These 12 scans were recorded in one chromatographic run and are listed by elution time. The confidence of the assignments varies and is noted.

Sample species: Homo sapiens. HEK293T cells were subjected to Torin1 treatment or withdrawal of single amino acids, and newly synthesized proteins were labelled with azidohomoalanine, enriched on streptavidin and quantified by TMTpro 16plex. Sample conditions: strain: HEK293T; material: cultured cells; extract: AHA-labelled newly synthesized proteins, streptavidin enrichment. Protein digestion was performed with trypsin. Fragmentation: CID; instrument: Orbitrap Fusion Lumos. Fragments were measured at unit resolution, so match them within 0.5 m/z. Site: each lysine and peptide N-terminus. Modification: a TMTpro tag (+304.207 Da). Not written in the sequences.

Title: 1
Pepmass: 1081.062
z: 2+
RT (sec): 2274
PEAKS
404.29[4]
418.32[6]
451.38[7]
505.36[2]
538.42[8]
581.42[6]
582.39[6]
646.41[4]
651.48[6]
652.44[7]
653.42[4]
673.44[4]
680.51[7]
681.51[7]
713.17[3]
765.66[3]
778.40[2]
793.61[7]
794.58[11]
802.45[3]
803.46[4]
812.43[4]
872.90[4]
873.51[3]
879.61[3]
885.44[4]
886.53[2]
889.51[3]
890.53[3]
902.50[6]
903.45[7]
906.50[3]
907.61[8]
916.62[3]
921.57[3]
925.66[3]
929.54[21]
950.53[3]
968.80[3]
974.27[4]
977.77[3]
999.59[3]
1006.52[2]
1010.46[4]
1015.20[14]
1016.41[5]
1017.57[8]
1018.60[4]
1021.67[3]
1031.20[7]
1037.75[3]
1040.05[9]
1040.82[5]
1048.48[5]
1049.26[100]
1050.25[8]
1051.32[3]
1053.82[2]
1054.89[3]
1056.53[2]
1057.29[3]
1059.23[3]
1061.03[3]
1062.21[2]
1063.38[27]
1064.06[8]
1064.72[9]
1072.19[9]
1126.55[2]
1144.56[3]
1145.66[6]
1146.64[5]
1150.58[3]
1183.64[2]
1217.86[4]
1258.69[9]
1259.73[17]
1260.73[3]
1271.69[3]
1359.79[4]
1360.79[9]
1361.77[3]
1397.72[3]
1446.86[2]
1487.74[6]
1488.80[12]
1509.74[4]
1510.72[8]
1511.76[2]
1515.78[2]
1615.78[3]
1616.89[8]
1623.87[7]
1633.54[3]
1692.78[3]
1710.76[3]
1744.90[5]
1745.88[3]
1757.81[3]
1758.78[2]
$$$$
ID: VEIDQQQLTQ(+0.98)QQLNGN
Reliability: likely, 70%
Alternative assignments: VEIDQQQLTQQ(+0.98)QLNGN, unlikely, 15%; VEIDQQQLTQQQ(+0.98)LNGN, unlikely, 5%
Peak labels for the first candidate: 404.29 [b1]; 505.36 [a2]; 646.41 [b3]; 673.44 [y6]; 802.45 [y7]; 885.44 [y8-H2O]; 886.53 [y8-H2O isotope]; 889.51 [b5]; 903.45 [y8]; 1017.57 [b6]; 1018.60 [b6 isotope]; 1072.19 [prec-H2O++]; 1126.55 [y10-H2O]; 1144.56 [y10]; 1145.66 [b7]; 1258.69 [b8]; 1359.79 [b9]; 1488.80 [b10]; 1515.78 [y13]; 1616.89 [b11]; 1744.90 [b12]; 1745.88 [b12 isotope]; 1757.81 [y15]; 1758.78 [y15 isotope]

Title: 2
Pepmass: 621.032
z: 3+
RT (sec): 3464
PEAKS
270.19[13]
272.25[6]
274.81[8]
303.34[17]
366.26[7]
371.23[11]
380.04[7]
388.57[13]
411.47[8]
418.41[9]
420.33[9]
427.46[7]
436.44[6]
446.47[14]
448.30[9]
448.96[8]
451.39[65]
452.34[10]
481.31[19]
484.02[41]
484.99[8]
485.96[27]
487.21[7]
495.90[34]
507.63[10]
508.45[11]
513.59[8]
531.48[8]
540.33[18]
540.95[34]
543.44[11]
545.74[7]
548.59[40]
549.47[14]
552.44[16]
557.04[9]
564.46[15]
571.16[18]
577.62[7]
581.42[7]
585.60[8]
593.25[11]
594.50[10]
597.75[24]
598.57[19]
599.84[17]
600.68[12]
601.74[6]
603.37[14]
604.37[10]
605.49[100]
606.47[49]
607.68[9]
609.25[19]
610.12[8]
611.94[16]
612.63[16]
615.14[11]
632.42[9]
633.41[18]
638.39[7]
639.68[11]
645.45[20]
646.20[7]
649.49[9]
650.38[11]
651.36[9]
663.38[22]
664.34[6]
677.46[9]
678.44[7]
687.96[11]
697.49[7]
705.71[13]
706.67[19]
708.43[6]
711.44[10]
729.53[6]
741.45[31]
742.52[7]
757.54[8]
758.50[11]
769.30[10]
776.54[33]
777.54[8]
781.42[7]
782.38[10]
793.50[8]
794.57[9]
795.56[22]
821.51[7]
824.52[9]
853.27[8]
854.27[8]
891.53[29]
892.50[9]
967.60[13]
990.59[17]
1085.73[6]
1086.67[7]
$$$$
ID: QMVIDVLH(+15.99)PGK
Reliability: likely, 70%
Peak labels: 436.44 [y5++]; 446.47 [b5++]; 451.39 [y1]; 452.34 [y1 isotope]; 485.96 [y6++]; 495.90 [b6++]; 508.45 [y2]; 543.44 [y7++ or b7-H2O++]; 552.44 [b7++]; 599.84 [y8++]; 605.49 [y3]; 606.47 [y3 isotope]; 645.45 [b3-H2O]; 649.49 [y9++]; 663.38 [b3]; 664.34 [b3 isotope]; 677.46 [b9++]; 741.45 [y4-NH3]; 742.52 [y4-NH3 isotope]; 758.50 [y4]; 776.54 [b4]; 777.54 [b4 isotope]; 891.53 [b5]; 892.50 [b5 isotope]; 990.59 [b6]; 1086.67 [b7-NH3]

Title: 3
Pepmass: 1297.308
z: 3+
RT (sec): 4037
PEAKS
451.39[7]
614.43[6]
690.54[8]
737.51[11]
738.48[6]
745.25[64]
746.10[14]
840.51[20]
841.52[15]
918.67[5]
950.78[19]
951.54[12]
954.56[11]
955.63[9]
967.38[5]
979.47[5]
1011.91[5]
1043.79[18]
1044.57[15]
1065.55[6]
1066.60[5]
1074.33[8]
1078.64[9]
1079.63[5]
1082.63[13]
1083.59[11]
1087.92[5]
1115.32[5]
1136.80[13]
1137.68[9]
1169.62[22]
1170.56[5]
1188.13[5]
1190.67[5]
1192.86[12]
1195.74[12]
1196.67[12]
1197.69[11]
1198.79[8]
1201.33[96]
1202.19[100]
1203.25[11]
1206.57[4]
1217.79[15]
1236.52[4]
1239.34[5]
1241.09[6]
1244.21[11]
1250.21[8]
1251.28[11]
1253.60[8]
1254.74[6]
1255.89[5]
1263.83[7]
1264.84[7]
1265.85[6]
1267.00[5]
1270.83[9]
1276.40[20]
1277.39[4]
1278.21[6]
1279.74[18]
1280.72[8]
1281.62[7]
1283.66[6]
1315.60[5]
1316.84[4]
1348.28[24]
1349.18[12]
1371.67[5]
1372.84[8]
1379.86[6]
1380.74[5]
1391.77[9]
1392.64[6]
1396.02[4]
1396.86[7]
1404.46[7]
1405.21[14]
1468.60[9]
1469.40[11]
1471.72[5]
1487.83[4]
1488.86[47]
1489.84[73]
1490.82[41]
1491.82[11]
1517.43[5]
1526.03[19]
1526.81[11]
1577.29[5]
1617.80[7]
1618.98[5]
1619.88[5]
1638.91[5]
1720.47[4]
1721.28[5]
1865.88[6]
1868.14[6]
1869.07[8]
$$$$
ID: unknown

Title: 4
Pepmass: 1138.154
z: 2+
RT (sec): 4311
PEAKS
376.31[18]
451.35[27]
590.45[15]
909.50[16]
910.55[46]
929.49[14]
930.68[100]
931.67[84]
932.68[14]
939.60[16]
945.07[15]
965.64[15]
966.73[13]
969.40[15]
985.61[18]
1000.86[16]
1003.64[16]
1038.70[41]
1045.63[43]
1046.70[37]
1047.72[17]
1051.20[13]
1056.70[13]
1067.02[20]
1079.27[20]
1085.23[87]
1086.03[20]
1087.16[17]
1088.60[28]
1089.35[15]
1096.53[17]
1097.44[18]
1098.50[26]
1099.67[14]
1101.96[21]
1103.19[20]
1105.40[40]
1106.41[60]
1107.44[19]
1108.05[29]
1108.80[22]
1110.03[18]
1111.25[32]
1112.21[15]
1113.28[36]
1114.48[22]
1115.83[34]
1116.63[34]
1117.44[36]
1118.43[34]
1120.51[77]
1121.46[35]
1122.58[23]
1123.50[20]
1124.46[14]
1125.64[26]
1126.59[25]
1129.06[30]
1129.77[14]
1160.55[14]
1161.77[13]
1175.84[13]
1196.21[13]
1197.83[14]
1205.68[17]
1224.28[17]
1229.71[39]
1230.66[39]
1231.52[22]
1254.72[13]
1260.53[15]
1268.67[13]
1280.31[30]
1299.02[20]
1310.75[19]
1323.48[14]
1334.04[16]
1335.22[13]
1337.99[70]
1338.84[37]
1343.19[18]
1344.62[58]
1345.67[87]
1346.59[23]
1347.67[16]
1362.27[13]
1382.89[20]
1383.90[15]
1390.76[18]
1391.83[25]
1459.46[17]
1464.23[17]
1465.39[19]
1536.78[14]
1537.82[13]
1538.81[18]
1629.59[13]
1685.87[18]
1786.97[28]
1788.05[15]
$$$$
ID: AITFFTEDDKPLLR as its M+1 isotope
Reliability: probable, 90%
Peak labels: 376.31 [b1]; 590.45 [b3]; 930.68 [y5]; 985.61 [b6]; 1045.63 [y6]; 1096.53 [b7-H2O]; 1160.55 [y7]; 1229.71 [b8]; 1344.62 [b9]; 1390.76 [y9]

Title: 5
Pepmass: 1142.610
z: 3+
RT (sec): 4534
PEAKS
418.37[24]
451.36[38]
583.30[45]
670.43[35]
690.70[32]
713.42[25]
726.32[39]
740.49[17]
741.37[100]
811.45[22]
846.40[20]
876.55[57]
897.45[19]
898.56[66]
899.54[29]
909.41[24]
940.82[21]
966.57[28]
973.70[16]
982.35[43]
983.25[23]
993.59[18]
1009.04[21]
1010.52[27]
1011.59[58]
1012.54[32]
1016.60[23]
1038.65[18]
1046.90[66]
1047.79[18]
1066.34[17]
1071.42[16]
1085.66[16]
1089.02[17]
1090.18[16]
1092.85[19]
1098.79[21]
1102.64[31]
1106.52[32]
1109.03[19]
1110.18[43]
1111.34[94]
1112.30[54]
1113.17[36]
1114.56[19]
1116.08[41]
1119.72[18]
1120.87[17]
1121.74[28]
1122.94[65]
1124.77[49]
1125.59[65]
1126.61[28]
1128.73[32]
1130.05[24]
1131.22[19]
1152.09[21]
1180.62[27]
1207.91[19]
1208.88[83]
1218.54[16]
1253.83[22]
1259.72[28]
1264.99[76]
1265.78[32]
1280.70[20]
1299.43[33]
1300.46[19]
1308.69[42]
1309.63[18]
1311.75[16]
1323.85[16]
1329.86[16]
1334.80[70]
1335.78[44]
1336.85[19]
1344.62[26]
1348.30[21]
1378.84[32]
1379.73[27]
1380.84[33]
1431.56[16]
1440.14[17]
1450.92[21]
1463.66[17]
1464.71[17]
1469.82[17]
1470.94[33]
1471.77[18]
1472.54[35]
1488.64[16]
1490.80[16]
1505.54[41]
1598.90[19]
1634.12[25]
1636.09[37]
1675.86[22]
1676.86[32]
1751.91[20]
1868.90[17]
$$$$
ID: LPGHAGSINEVAFH(+15.99)PDEPIIISASSDK
Reliability: possible, 60%
Peak labels: 418.37 [b1]; 451.36 [y1]; 690.70 [b11++]; 740.49 [y4]; 811.45 [y5]; 898.56 [y6]; 899.54 [y6 isotope]; 982.35 [b16++]; 993.59 [y7-H2O]; 1011.59 [y7]; 1012.54 [y7 isotope]; 1046.90 [b17++]; 1124.77 [y8]; 1152.09 [b19++]; 1264.99 [b21++]; 1280.70 [b10]; 1308.69 [b22++]; 1323.85 [y22++]; 1334.80 [y10]; 1335.78 [y10 isotope]; 1450.92 [b12]; 1675.86 [y13]

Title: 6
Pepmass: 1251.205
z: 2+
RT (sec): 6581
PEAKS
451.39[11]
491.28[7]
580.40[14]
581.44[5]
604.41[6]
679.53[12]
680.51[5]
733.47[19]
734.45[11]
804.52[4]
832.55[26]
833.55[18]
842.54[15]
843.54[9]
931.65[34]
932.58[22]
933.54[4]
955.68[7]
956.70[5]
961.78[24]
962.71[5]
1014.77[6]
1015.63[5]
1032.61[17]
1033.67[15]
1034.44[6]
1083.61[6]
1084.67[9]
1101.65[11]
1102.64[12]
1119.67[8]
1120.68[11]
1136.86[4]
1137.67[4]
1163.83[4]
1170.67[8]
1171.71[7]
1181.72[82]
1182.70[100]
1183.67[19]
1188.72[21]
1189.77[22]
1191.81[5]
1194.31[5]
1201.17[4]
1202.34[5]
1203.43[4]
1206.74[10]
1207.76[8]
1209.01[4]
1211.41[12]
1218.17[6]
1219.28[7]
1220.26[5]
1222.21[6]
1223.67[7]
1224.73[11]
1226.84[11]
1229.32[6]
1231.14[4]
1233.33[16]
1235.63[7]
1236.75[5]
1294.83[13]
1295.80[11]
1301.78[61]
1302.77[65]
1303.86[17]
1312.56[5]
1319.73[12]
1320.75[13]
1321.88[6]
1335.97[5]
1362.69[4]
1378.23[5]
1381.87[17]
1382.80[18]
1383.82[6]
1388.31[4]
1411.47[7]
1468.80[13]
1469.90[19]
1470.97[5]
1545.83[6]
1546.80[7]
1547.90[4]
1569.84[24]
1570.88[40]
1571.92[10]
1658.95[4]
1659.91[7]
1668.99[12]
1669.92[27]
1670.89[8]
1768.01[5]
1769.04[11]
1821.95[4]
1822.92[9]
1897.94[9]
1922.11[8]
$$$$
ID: GEIEVVTSSLPELYVEK as its M+1 isotope
Reliability: confident, 99%
Peak labels: 451.39 [y1]; 491.28 [b2]; 580.40 [y2]; 581.44 [y2 isotope]; 604.41 [b3]; 679.53 [y3]; 680.51 [y3 isotope]; 733.47 [b4]; 734.45 [b4 isotope]; 804.52 [a5]; 832.55 [b5]; 833.55 [b5 isotope]; 842.54 [y4]; 843.54 [y4 isotope]; 931.65 [b6]; 932.58 [b6 isotope]; 955.68 [y5]; 956.70 [y5 isotope]; 1032.61 [b7]; 1084.67 [y6]; 1101.65 [b8-H2O]; 1119.67 [b8]; 1181.72 [y7]; 1188.72 [b9-H2O]; 1206.74 [b9]; 1207.76 [b9 isotope]; 1294.83 [y8]; 1295.80 [y8 isotope]; 1301.78 [b10-H2O]; 1319.73 [b10]; 1320.75 [b10 isotope]; 1381.87 [y9]; 1382.80 [y9 isotope]; 1468.80 [y10]; 1545.83 [b12]; 1546.80 [b12 isotope]; 1569.84 [y11]; 1658.95 [b13]; 1668.99 [y12]; 1768.01 [y13]; 1821.95 [b14]

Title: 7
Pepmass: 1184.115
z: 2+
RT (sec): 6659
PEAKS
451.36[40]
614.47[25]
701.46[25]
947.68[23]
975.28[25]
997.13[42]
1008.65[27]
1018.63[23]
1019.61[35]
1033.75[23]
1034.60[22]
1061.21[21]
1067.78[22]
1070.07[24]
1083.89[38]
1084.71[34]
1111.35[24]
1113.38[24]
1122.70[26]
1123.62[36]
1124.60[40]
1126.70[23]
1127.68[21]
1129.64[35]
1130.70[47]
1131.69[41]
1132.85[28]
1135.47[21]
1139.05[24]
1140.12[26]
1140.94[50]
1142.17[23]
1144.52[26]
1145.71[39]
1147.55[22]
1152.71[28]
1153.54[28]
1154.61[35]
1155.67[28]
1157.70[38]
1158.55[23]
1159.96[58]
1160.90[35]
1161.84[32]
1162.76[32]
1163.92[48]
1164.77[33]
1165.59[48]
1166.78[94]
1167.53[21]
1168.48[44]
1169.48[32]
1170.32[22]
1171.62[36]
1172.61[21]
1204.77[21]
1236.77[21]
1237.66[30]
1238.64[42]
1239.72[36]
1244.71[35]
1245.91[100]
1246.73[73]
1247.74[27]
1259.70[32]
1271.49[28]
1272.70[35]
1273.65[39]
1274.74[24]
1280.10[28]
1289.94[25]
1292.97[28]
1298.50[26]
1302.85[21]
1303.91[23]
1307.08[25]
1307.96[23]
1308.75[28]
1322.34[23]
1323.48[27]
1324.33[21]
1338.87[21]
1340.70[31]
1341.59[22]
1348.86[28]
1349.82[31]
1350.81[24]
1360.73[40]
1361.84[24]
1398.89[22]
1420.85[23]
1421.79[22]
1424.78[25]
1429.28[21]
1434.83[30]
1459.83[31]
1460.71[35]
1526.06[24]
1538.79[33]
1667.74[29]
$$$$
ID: not identified

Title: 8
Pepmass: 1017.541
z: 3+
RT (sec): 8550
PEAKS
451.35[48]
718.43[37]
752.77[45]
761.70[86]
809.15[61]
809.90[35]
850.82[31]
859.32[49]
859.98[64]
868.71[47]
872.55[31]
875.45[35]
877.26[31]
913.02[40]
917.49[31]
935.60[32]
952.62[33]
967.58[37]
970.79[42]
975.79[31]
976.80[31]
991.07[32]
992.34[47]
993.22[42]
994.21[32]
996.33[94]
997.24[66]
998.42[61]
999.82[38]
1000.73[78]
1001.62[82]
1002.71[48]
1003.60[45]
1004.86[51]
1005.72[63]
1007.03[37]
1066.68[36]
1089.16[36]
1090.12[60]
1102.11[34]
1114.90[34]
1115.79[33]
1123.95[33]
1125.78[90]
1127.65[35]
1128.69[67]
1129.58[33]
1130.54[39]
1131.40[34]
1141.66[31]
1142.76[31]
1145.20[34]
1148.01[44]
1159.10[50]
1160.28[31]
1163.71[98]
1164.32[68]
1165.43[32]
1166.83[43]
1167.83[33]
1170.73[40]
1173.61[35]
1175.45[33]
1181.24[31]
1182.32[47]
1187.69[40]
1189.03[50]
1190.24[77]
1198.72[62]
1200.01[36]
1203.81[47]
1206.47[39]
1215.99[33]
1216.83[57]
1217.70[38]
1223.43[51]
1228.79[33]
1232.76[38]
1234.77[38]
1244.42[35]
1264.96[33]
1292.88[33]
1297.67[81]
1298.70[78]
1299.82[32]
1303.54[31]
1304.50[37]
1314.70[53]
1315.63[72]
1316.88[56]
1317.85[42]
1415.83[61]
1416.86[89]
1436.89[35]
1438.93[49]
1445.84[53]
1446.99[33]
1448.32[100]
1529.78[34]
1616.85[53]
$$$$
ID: IINTEQYMHSLTWQQ(+0.98)ALTGLLER
Reliability: possible, 60%
Alternative assignments: IINTEQYMHSLTWQ(+0.98)QALTGLLER, unlikely, 30%
Peak labels for the first candidate: 809.15 [y14++]; 868.71 [b12++]; 872.55 [y8]; 875.45 [b5]; 1001.62 [y9]; 1002.71 [y9 isotope]; 1090.12 [b15++]; 1125.78 [b16++]; 1182.32 [b17++]; 1203.81 [y20++]; 1232.76 [b18++]; 1297.67 [b8]; 1298.70 [b8 isotope]; 1315.63 [y11]; 1416.86 [y12]; 1438.93 [b22++]; 1529.78 [y13]; 1616.85 [y14]

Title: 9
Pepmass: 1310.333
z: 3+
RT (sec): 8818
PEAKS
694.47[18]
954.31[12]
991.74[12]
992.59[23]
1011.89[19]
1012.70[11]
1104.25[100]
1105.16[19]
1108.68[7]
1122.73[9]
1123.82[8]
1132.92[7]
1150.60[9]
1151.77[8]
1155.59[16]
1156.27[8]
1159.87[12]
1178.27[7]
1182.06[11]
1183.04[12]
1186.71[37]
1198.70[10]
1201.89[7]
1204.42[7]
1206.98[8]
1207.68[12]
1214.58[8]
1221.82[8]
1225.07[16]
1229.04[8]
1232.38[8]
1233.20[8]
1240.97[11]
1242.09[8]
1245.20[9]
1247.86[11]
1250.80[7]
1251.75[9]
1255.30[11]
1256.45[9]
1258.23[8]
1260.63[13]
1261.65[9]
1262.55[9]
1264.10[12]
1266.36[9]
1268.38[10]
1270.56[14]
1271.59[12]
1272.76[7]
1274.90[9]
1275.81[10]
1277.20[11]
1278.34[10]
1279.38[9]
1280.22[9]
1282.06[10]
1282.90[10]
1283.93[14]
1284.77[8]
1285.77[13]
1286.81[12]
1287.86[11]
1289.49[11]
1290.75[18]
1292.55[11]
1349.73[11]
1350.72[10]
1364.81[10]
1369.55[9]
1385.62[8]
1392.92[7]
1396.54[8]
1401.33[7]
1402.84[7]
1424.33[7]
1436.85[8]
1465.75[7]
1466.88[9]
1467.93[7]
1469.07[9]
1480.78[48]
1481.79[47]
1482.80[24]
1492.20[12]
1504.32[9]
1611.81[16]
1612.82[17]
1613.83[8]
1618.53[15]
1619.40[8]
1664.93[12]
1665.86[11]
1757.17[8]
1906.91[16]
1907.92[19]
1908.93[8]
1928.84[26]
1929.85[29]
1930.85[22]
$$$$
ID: NQFPPAYGGISEVNQPAELMPQFSTIEYVIQR as its M+1 isotope
Reliability: unlikely, 25%
Alternative assignments: NQFPPAYGGISEVN(+0.98)QPAELMPQFSTIEYVIQR, unlikely, 20%; NQFPPAYGGISEVNQ(+0.98)PAELMPQFSTIEYVIQR, unlikely, 20%; NQFPPAYGGISEVNQPAELMPQ(+0.98)FSTIEYVIQR, unlikely, 10%
Peak labels for the first candidate: 694.47 [b3]; 1011.89 [y17++]; 1108.68 [y9]; 1122.73 [b7]; 1123.82 [b7 isotope]; 1132.92 [y19++]; 1182.06 [y20++]; 1349.73 [b10]; 1350.72 [b10 isotope]; 1436.85 [b11]; 1480.78 [y12]; 1481.79 [y12 isotope]; 1611.81 [y13]; 1612.82 [y13 isotope]; 1664.93 [b13]; 1665.86 [b13 isotope]; 1757.17 [b29++]; 1906.91 [b15]; 1907.92 [b15 isotope]

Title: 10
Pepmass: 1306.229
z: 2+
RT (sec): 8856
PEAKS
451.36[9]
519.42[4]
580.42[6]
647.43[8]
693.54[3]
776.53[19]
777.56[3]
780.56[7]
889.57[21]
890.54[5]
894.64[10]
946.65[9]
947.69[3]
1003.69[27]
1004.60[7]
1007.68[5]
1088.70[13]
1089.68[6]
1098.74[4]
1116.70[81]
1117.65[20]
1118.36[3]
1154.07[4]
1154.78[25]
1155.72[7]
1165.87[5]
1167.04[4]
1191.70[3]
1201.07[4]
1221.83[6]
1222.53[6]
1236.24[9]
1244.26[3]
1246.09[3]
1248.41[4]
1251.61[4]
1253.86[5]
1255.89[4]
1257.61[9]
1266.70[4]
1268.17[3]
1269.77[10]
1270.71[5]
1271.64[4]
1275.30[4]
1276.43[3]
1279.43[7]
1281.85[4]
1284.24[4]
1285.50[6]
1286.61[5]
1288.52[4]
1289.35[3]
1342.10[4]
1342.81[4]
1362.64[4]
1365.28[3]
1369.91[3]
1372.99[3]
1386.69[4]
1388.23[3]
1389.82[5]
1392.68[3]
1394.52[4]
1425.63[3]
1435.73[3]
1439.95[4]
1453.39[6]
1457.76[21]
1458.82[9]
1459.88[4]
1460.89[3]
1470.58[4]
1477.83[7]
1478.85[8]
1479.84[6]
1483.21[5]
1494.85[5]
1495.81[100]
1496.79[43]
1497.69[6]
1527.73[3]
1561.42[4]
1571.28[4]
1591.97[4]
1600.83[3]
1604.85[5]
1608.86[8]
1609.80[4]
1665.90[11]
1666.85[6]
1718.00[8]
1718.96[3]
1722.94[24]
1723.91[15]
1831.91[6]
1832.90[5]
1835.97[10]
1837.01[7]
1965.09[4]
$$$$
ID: TLQELGGLPEDFLNSLEK
Reliability: confident, 99%
Peak labels: 451.36 [y1]; 519.42 [b2]; 580.42 [y2]; 647.43 [b3]; 693.54 [y3]; 776.53 [b4]; 777.56 [b4 isotope]; 780.56 [y4]; 889.57 [b5]; 890.54 [b5 isotope]; 894.64 [y5]; 946.65 [b6]; 947.69 [b6 isotope]; 1003.69 [b7]; 1004.60 [b7 isotope]; 1007.68 [y6]; 1088.70 [a8]; 1098.74 [b8-H2O]; 1116.70 [b8]; 1117.65 [b8 isotope]; 1154.78 [y7]; 1155.72 [y7 isotope]; 1269.77 [y8]; 1270.71 [y8 isotope]; 1342.81 [b10]; 1457.76 [b11]; 1458.82 [b11 isotope]; 1477.83 [y10-H2O]; 1478.85 [y10-NH3]; 1479.84 [y10-NH3 isotope]; 1495.81 [y10]; 1496.79 [y10 isotope]; 1591.97 [y11-NH3]; 1604.85 [b12]; 1608.86 [y11]; 1609.80 [y11 isotope]; 1665.90 [y12]; 1666.85 [y12 isotope]; 1718.00 [b13]; 1718.96 [b13 isotope]; 1722.94 [y13]; 1723.91 [y13 isotope]; 1835.97 [y14]; 1837.01 [y14 isotope]; 1965.09 [y15]

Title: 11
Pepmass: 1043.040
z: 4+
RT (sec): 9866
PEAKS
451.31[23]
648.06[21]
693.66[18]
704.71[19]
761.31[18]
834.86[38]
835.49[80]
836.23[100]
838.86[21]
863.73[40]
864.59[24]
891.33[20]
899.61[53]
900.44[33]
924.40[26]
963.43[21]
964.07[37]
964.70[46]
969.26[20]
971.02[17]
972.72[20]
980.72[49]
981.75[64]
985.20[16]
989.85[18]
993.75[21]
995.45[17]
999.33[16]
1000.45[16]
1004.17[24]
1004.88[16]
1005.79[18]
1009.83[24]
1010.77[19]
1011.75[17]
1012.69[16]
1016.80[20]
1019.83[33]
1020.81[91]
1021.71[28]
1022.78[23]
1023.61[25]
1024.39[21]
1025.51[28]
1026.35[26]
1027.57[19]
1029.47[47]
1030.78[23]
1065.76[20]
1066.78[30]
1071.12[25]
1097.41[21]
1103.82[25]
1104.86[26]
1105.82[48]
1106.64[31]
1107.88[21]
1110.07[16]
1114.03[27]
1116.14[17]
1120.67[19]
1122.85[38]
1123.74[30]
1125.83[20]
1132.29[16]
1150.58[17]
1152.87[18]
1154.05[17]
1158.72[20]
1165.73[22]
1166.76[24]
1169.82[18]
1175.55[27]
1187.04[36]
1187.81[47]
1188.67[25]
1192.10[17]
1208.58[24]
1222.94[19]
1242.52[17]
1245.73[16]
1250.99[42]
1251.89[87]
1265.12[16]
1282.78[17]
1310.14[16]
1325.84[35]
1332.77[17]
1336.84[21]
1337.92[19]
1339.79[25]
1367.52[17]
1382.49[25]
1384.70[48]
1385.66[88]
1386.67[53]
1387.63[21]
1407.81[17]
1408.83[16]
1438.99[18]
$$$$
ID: NSEAAM(+15.99)LQELNFGAYLGLPAFLLPLNQEDNTN(+0.98)LAR
Reliability: unlikely, 20%
Alternative assignments: NSEAAM(+15.99)LQELNFGAYLGLPAFLLPLNQEDN(+0.98)TNLAR, unlikely, 15%; NSEAAM(+15.99)LQELNFGAYLGLPAFLLPLNQ(+0.98)EDNTNLAR, unlikely, 15%; NSEAAM(+15.99)LQELNFGAYLGLPAFLLPLN(+0.98)QEDNTNLAR, unlikely, 15%
Peak labels for the first candidate: 924.40 [b6]; 964.07 [y17++]; 1020.81 [y18++]; 1065.76 [b17++]; 1105.82 [y20++]; 1165.73 [b8]; 1175.55 [y10]; 1187.04 [y21++]; 1222.94 [y22++]; 1250.99 [y23++]; 1385.66 [y12]; 1386.67 [y12 isotope]; 1407.81 [b10]; 1408.83 [b10 isotope]

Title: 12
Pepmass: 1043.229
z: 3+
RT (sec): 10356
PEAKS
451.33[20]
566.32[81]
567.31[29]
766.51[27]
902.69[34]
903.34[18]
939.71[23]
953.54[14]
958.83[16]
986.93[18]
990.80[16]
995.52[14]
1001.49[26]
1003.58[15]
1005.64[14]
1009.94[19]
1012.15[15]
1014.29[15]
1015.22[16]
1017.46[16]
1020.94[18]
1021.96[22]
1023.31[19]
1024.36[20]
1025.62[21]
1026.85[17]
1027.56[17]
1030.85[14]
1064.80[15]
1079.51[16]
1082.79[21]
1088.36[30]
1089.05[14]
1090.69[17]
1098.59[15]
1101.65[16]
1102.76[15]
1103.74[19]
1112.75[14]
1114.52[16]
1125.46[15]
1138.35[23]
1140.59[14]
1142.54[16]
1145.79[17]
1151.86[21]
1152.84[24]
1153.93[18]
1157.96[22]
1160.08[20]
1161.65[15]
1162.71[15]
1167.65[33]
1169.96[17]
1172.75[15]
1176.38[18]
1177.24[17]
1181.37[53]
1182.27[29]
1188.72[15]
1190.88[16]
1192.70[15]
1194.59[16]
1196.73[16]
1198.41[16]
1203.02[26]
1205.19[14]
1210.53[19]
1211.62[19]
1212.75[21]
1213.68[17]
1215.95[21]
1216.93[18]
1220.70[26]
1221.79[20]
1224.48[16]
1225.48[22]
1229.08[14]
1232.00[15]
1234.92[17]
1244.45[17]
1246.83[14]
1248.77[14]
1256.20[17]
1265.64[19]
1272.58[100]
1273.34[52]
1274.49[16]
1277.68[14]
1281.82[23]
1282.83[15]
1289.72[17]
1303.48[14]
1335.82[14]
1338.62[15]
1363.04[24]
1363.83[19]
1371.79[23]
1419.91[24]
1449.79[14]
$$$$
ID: LGLSYTPLAEVGLNALEEWSIYIDR as its M+1 isotope
Reliability: possible, 45%
Peak labels: 566.32 [y4]; 567.31 [y4 isotope]; 766.51 [y6]; 902.69 [b15++]; 939.71 [b6]; 1088.36 [b18++]; 1181.37 [b19++]; 1210.53 [y9]; 1220.70 [b9]; 1221.79 [b9 isotope]; 1272.58 [b21-H2O++]; 1363.04 [b22++]